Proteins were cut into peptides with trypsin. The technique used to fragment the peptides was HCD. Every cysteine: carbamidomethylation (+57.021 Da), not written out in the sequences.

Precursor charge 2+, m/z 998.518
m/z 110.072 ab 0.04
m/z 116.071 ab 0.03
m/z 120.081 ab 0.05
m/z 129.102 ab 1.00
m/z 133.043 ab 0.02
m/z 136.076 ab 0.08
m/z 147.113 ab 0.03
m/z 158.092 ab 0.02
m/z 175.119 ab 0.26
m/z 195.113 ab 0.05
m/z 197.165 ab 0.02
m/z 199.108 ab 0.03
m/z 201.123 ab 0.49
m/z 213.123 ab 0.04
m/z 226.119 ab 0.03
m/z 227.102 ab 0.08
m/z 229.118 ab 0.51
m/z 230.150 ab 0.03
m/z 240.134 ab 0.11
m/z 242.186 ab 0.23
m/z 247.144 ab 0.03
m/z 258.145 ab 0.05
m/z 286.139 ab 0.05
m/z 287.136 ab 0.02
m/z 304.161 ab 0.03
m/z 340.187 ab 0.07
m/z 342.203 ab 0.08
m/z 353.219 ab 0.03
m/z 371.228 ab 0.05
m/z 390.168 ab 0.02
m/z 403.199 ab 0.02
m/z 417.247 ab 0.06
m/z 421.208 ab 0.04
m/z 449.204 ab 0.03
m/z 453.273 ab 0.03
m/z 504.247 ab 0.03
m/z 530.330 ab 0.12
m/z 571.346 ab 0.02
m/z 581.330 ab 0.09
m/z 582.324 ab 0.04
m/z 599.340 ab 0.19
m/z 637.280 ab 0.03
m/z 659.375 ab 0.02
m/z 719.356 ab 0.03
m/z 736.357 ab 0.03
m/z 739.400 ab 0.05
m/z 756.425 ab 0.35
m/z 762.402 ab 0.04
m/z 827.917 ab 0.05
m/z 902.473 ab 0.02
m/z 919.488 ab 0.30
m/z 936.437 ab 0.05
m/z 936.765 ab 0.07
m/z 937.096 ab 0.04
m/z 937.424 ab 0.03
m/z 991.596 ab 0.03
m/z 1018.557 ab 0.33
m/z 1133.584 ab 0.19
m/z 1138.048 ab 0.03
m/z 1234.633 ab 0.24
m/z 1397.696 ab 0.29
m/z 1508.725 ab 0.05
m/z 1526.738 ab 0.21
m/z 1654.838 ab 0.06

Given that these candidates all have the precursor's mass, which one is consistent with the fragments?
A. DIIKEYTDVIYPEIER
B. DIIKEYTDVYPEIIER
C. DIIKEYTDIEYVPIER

Answer: B
Number of matched b and y ions: 15 for A, 18 for B and 14 for C.

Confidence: 0.99
Assigned peaks:
- 136.076: imm Y
- 158.092: y1-17
- 175.119: y1
- 199.108: internal PE-28
- 201.123: a2
- 227.102: internal PE
- 229.118: b2
- 230.150: internal KE-28
- 240.134: internal KE-18
- 242.186: internal IK
- 258.145: internal KE
- 287.136: y2-17
- 304.161: y2
- 340.187: internal PEI
- 342.203: b3
- 353.219: internal IKE-18
- 371.228: internal IKE
- 390.168: internal YPE
- 403.199: internal KEY-18
- 417.247: y3
- 421.208: internal KEY
- 453.273: b4-17
- 530.330: y4
- 571.346: a5
- 581.330: b5-18
- 599.340: b5
- 659.375: y5
- 739.400: y6-17
- 756.425: y6
- 762.402: b6
- 827.917: y13^2
- 919.488: y7
- 1018.557: y8
- 1133.584: y9
- 1234.633: y10
- 1397.696: y11
- 1508.725: y12-18
- 1526.738: y12
- 1654.838: y13